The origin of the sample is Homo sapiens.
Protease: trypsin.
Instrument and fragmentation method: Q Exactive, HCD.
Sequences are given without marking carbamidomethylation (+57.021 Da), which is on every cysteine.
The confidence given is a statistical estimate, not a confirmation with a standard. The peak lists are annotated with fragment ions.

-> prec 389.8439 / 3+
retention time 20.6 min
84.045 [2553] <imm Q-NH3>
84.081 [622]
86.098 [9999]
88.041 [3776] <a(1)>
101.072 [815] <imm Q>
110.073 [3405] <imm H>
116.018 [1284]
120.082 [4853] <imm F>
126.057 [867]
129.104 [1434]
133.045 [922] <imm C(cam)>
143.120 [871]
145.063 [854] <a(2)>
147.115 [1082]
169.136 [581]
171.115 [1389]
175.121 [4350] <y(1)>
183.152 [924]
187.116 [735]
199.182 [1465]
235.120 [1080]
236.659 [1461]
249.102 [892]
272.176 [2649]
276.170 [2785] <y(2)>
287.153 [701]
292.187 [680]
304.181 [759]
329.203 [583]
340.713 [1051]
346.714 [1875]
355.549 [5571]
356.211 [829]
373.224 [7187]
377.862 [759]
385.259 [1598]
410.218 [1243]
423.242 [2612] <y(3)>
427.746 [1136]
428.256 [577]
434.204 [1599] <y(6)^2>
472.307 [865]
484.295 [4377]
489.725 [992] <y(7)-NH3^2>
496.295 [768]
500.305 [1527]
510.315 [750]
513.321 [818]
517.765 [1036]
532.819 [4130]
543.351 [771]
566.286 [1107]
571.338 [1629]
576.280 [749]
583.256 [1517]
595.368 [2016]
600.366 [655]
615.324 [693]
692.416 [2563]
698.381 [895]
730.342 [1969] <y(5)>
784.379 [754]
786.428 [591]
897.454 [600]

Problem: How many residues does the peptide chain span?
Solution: A total of 9 residues.

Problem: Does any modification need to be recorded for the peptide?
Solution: No, there is none to report.

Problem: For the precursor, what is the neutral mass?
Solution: It is 1166.510 Da, since (m/z − 1.00728) × 3 gives that value.

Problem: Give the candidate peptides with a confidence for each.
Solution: DGQHFCFTR, probability 0.99

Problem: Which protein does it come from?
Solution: Aldehyde dehydrogenase X, mitochondrial (ALDH1B1, P30837), residues 164 to 172.

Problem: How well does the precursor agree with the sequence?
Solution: The calculated m/z is 389.8382, so the error is +14.7 ppm.

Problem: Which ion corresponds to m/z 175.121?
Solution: The identity of the m/z 175.121 peak is y(1): the last residue (R), charge 1+.